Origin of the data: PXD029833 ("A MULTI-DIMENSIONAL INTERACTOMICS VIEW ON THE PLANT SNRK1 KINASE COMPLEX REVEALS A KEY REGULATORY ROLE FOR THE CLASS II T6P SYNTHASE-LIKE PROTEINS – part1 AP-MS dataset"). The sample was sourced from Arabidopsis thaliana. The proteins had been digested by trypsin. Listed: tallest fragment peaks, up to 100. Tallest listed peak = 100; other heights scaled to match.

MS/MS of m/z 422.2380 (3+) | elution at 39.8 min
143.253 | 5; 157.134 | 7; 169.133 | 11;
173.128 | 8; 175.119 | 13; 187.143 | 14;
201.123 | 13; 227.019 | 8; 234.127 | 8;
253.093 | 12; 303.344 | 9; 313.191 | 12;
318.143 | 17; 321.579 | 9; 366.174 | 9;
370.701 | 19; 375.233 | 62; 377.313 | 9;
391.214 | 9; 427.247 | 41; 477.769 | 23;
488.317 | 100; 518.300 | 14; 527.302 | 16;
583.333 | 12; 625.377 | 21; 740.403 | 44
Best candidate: NPVTLDHLSLR (firm)
Modified residues: none
Calculated monoisotopic mass: 1263.6935 Da
Precursor mass error: -1.1 ppm
Intensity explained: 77%
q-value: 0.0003
Residues whose order the peaks leave open: N1-P2, S9-L10
Fragment assignments: 175.119 y1; 375.233 y3; 488.317 y4; 625.377 y5; 313.191 y5^2+; 740.403 y6; 370.701 y6^2+; 427.247 y7^2+; 477.769 y8^2+; 527.302 y9^2+; 518.300 y9-18^2+; 173.128 int. VT-28; 201.123 int. VT; 253.093 int. DH; 366.174 int. LDH